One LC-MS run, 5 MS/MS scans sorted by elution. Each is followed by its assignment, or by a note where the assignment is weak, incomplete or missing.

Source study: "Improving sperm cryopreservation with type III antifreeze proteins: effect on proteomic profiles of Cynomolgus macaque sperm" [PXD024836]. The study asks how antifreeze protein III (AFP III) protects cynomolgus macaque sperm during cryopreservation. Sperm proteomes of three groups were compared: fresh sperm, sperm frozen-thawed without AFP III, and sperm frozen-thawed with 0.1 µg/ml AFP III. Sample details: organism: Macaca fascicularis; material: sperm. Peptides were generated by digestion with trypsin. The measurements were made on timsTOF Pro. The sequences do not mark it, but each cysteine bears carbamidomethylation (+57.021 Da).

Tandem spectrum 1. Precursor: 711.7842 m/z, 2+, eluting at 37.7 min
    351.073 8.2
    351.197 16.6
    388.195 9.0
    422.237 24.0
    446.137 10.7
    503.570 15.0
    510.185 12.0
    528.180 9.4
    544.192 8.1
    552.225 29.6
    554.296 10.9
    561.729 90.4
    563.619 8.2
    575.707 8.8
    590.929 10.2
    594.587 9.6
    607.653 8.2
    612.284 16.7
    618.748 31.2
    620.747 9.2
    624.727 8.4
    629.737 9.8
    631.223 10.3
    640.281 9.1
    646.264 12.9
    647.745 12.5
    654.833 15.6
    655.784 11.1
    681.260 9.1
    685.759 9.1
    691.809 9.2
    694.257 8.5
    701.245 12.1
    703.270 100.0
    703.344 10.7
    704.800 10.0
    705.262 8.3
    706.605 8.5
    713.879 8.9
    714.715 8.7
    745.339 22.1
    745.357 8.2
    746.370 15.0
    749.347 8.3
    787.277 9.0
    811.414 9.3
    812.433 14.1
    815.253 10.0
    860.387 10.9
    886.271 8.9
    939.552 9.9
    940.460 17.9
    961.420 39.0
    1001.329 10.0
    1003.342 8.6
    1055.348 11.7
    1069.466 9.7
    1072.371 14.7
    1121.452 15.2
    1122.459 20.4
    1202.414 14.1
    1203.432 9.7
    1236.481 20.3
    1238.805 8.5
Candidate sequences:
1. WDCTDHGEAFGK (prob. 99%)
Mass error: -9.2 ppm | Share of listed intensity explained: 36% | Cleavages seen: 7 of 11 | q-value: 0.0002 | Measured neutral mass: 1421.554 Da | Peptide ends: one end was not made by the enzyme
Marked peaks:
    351.073 8.2 n/a
    351.197 16.6 y3+
    388.195 9.0 n/a
    422.237 24.0 y4+
    446.137 10.7 n/a
    503.570 15.0 n/a
    510.185 12.0 n/a
    528.180 9.4 n/a
    544.192 8.1 n/a
    552.225 29.6 y10-H2O++
    554.296 10.9 n/a
    561.729 90.4 n/a
    563.619 8.2 n/a
    575.707 8.8 n/a
    590.929 10.2 n/a
    594.587 9.6 n/a
    607.653 8.2 n/a
    612.284 16.7 n/a
    618.748 31.2 y11++
    620.747 9.2 n/a
    624.727 8.4 n/a
    629.737 9.8 b11-H2O++
    631.223 10.3 n/a
    640.281 9.1 n/a
    646.264 12.9 n/a
    647.745 12.5 n/a
    654.833 15.6 n/a
    655.784 11.1 n/a
    681.260 9.1 n/a
    685.759 9.1 n/a
    691.809 9.2 n/a
    694.257 8.5 n/a
    701.245 12.1 n/a
    703.270 100.0 prec-NH3++
    703.344 10.7 n/a
    704.800 10.0 n/a
    705.262 8.3 n/a
    706.605 8.5 n/a
    713.879 8.9 n/a
    714.715 8.7 n/a
    745.339 22.1 n/a
    745.357 8.2 y7+
    746.370 15.0 n/a
    749.347 8.3 n/a
    787.277 9.0 n/a
    811.414 9.3 n/a
    812.433 14.1 n/a
    815.253 10.0 n/a
    860.387 10.9 y8+
    886.271 8.9 n/a
    939.552 9.9 n/a
    940.460 17.9 n/a
    961.420 39.0 y9+
    1001.329 10.0 b8+
    1003.342 8.6 n/a
    1055.348 11.7 n/a
    1069.466 9.7 n/a
    1072.371 14.7 b9+
    1121.452 15.2 y10+
    1122.459 20.4 y10+ isotope
    1202.414 14.1 n/a
    1203.432 9.7 n/a
    1236.481 20.3 y11+
    1238.805 8.5 n/a

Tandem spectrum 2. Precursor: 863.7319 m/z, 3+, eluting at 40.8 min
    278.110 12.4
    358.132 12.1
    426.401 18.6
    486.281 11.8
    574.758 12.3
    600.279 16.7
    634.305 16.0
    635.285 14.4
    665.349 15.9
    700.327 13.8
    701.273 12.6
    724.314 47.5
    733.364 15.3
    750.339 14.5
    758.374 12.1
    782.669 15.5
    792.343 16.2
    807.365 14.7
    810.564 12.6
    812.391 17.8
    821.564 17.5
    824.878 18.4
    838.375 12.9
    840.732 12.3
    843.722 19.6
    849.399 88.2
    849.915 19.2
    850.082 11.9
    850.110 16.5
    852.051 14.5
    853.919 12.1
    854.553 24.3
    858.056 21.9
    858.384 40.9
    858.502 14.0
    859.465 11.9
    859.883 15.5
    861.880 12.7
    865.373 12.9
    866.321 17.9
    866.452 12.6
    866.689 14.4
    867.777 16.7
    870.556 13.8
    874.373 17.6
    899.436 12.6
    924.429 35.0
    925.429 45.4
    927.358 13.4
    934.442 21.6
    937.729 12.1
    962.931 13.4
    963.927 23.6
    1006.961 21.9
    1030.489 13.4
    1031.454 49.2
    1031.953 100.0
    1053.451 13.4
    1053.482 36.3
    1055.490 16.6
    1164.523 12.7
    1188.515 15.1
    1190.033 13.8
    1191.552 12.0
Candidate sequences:
1. [+43.0058]-AVKWHYNEQSLHESLFGEESR (prob. 20%)
2. AVK[+43.0058]WHYNEQSLHESLFGEESR (prob. 15%)
Positional isomers that this scan does not fully resolve.
Measured neutral mass: 2588.174 Da
Marked peaks for the first candidate:
    278.110 12.4 n/a
    358.132 12.1 n/a
    426.401 18.6 n/a
    486.281 11.8 n/a
    574.758 12.3 n/a
    600.279 16.7 b9++
    634.305 16.0 n/a
    635.285 14.4 b10-NH3++
    665.349 15.9 b5+
    700.327 13.8 b11++
    701.273 12.6 n/a
    724.314 47.5 y6+
    733.364 15.3 n/a
    750.339 14.5 n/a
    758.374 12.1 n/a
    782.669 15.5 n/a
    792.343 16.2 n/a
    807.365 14.7 n/a
    810.564 12.6 n/a
    812.391 17.8 n/a
    821.564 17.5 n/a
    824.878 18.4 b13-NH3++
    838.375 12.9 n/a
    840.732 12.3 n/a
    843.722 19.6 n/a
    849.399 88.2 n/a
    849.915 19.2 n/a
    850.082 11.9 n/a
    850.110 16.5 n/a
    852.051 14.5 n/a
    853.919 12.1 n/a
    854.553 24.3 n/a
    858.056 21.9 prec-NH3+++
    858.384 40.9 prec-NH3+++ isotope
    858.502 14.0 n/a
    859.465 11.9 n/a
    859.883 15.5 n/a
    861.880 12.7 n/a
    865.373 12.9 n/a
    866.321 17.9 n/a
    866.452 12.6 n/a
    866.689 14.4 n/a
    867.777 16.7 n/a
    870.556 13.8 n/a
    874.373 17.6 n/a
    899.436 12.6 n/a
    924.429 35.0 y8+
    925.429 45.4 b7-NH3+
    927.358 13.4 n/a
    934.442 21.6 n/a
    937.729 12.1 n/a
    962.931 13.4 y16++
    963.927 23.6 n/a
    1006.961 21.9 b16++
    1030.489 13.4 n/a
    1031.454 49.2 y17++
    1031.953 100.0 y17++ isotope
    1053.451 13.4 n/a
    1053.482 36.3 y9+
    1055.490 16.6 n/a
    1164.523 12.7 b19++
    1188.515 15.1 n/a
    1190.033 13.8 n/a
    1191.552 12.0 n/a

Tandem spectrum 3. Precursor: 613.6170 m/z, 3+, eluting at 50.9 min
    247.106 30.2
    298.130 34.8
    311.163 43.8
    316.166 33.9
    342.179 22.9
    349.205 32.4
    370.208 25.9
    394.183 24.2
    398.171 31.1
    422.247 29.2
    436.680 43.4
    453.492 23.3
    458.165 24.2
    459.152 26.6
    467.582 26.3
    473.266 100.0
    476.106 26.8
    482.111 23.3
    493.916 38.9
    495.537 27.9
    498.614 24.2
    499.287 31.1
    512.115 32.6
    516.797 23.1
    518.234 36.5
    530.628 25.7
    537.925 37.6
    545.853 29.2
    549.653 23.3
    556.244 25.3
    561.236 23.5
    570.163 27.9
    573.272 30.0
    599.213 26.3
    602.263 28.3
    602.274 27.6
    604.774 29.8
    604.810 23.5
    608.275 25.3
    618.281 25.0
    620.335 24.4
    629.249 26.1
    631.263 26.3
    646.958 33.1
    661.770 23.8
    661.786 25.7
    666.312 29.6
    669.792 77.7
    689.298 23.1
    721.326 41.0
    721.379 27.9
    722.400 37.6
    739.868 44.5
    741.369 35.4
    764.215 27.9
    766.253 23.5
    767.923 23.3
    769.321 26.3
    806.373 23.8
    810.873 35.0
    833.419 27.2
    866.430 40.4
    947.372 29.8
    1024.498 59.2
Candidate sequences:
1. DNMFHGLGT[-18.0106]YTFPTGAK (prob. 20%)
2. DNMFHGLGTYT[-18.0106]FPTGAK (prob. 10%)
Positional isomers that this scan does not fully resolve.
Measured neutral mass: 1837.829 Da
Marked peaks for the first candidate:
    247.106 30.2 n/a
    298.130 34.8 n/a
    311.163 43.8 n/a
    316.166 33.9 n/a
    342.179 22.9 n/a
    349.205 32.4 n/a
    370.208 25.9 n/a
    394.183 24.2 n/a
    398.171 31.1 n/a
    422.247 29.2 n/a
    436.680 43.4 b8++
    453.492 23.3 n/a
    458.165 24.2 n/a
    459.152 26.6 n/a
    467.582 26.3 n/a
    473.266 100.0 y5+
    476.106 26.8 n/a
    482.111 23.3 n/a
    493.916 38.9 n/a
    495.537 27.9 n/a
    498.614 24.2 n/a
    499.287 31.1 n/a
    512.115 32.6 n/a
    516.797 23.1 n/a
    518.234 36.5 n/a
    530.628 25.7 n/a
    537.925 37.6 n/a
    545.853 29.2 n/a
    549.653 23.3 n/a
    556.244 25.3 n/a
    561.236 23.5 n/a
    570.163 27.9 n/a
    573.272 30.0 n/a
    599.213 26.3 n/a
    602.263 28.3 n/a
    602.274 27.6 n/a
    604.774 29.8 n/a
    604.810 23.5 n/a
    608.275 25.3 n/a
    618.281 25.0 n/a
    620.335 24.4 y6+
    629.249 26.1 n/a
    631.263 26.3 n/a
    646.958 33.1 n/a
    661.770 23.8 n/a
    661.786 25.7 n/a
    666.312 29.6 n/a
    669.792 77.7 n/a
    689.298 23.1 n/a
    721.326 41.0 n/a
    721.379 27.9 y7+
    722.400 37.6 n/a
    739.868 44.5 y14++
    741.369 35.4 n/a
    764.215 27.9 n/a
    766.253 23.5 n/a
    767.923 23.3 n/a
    769.321 26.3 n/a
    806.373 23.8 n/a
    810.873 35.0 n/a
    833.419 27.2 n/a
    866.430 40.4 y8-H2O+
    947.372 29.8 n/a
    1024.498 59.2 y10+

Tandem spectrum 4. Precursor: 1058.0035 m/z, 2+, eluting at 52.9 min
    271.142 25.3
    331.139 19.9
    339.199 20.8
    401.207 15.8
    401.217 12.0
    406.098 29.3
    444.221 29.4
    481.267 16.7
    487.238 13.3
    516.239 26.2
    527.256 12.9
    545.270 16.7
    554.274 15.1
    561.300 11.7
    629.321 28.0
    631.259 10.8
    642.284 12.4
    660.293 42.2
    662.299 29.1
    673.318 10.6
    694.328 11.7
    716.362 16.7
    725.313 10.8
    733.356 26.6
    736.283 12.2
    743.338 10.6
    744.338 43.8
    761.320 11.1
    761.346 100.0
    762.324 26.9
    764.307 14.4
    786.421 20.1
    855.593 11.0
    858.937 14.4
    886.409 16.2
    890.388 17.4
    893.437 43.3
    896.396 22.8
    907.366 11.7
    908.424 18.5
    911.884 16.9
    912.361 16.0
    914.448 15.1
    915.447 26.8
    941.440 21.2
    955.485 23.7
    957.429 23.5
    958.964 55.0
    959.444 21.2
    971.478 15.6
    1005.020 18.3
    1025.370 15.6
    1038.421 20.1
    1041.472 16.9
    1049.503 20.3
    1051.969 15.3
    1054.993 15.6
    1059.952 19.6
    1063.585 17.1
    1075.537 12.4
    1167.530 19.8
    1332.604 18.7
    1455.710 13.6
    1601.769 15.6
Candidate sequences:
1. AQMITDTPITQ[+0.9840]EGVLDPER (prob. 95%)
Mass error: -13.1 ppm | Share of listed intensity explained: 28% | Cleavages seen: 10 of 18 | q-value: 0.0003 | Measured neutral mass: 2113.992 Da
Marked peaks:
    271.142 25.3 n/a
    331.139 19.9 b3+
    339.199 20.8 n/a
    401.207 15.8 n/a
    401.217 12.0 y3+
    406.098 29.3 n/a
    444.221 29.4 b4+
    481.267 16.7 n/a
    487.238 13.3 n/a
    516.239 26.2 y4+
    527.256 12.9 b5-H2O+
    545.270 16.7 b5+
    554.274 15.1 n/a
    561.300 11.7 n/a
    629.321 28.0 y5+
    631.259 10.8 n/a
    642.284 12.4 b6-H2O+
    660.293 42.2 b6+
    662.299 29.1 n/a
    673.318 10.6 n/a
    694.328 11.7 n/a
    716.362 16.7 n/a
    725.313 10.8 n/a
    733.356 26.6 n/a
    736.283 12.2 n/a
    743.338 10.6 b7-H2O+
    744.338 43.8 n/a
    761.320 11.1 n/a
    761.346 100.0 b7+
    762.324 26.9 n/a
    764.307 14.4 n/a
    786.421 20.1 n/a
    855.593 11.0 n/a
    858.937 14.4 n/a
    886.409 16.2 n/a
    890.388 17.4 n/a
    893.437 43.3 n/a
    896.396 22.8 n/a
    907.366 11.7 n/a
    908.424 18.5 n/a
    911.884 16.9 n/a
    912.361 16.0 n/a
    914.448 15.1 y8+
    915.447 26.8 n/a
    941.440 21.2 n/a
    955.485 23.7 n/a
    957.429 23.5 n/a
    958.964 55.0 n/a
    959.444 21.2 n/a
    971.478 15.6 b9+
    1005.020 18.3 n/a
    1025.370 15.6 n/a
    1038.421 20.1 n/a
    1041.472 16.9 n/a
    1049.503 20.3 prec-NH3++
    1051.969 15.3 n/a
    1054.993 15.6 n/a
    1059.952 19.6 n/a
    1063.585 17.1 n/a
    1075.537 12.4 n/a
    1167.530 19.8 n/a
    1332.604 18.7 n/a
    1455.710 13.6 y13+
    1601.769 15.6 n/a

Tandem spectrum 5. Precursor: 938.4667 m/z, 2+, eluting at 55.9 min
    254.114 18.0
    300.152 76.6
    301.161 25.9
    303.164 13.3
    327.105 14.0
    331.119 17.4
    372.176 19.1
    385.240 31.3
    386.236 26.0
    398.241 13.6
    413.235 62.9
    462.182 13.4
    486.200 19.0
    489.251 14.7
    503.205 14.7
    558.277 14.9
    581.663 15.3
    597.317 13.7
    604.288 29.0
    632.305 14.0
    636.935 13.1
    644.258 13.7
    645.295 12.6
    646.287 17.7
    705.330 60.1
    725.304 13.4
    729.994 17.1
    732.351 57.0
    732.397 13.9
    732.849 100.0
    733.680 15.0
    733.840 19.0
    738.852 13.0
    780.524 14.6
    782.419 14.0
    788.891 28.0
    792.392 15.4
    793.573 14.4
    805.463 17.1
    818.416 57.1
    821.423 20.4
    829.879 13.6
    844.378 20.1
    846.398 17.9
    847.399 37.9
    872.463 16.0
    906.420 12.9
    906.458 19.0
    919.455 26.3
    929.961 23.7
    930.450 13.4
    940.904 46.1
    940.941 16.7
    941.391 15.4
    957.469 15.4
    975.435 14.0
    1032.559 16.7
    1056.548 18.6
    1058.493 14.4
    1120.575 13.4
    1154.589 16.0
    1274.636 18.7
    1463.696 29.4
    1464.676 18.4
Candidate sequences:
1. ALDLPSCSLTLTN[+0.9840]NLDK (prob. 50%)
2. ALDLPSCSLTLTNN[+0.9840]LDK (prob. 45%)
Positional isomers that this scan does not fully resolve.
Measured neutral mass: 1874.919 Da
Marked peaks for the first candidate:
    254.114 18.0 n/a
    300.152 76.6 b3+
    301.161 25.9 n/a
    303.164 13.3 n/a
    327.105 14.0 n/a
    331.119 17.4 int(TN[+0.9840]N)
    372.176 19.1 n/a
    385.240 31.3 a4+
    386.236 26.0 n/a
    398.241 13.6 n/a
    413.235 62.9 b4+
    462.182 13.4 n/a
    486.200 19.0 n/a
    489.251 14.7 n/a
    503.205 14.7 n/a
    558.277 14.9 n/a
    581.663 15.3 n/a
    597.317 13.7 b6+
    604.288 29.0 y5+
    632.305 14.0 n/a
    636.935 13.1 n/a
    644.258 13.7 n/a
    645.295 12.6 n/a
    646.287 17.7 n/a
    705.330 60.1 y6+
    725.304 13.4 n/a
    729.994 17.1 n/a
    732.351 57.0 y13++
    732.397 13.9 n/a
    732.849 100.0 y13++ isotope
    733.680 15.0 n/a
    733.840 19.0 n/a
    738.852 13.0 n/a
    780.524 14.6 n/a
    782.419 14.0 n/a
    788.891 28.0 y14++
    792.392 15.4 n/a
    793.573 14.4 n/a
    805.463 17.1 n/a
    818.416 57.1 y7+
    821.423 20.4 n/a
    829.879 13.6 n/a
    844.378 20.1 b8+
    846.398 17.9 y15++
    847.399 37.9 n/a
    872.463 16.0 n/a
    906.420 12.9 n/a
    906.458 19.0 n/a
    919.455 26.3 y8+
    929.961 23.7 prec-NH3++
    930.450 13.4 n/a
    940.904 46.1 n/a
    940.941 16.7 n/a
    941.391 15.4 n/a
    957.469 15.4 b9+
    975.435 14.0 n/a
    1032.559 16.7 y9+
    1056.548 18.6 n/a
    1058.493 14.4 b10+
    1120.575 13.4 n/a
    1154.589 16.0 n/a
    1274.636 18.7 n/a
    1463.696 29.4 y13+
    1464.676 18.4 n/a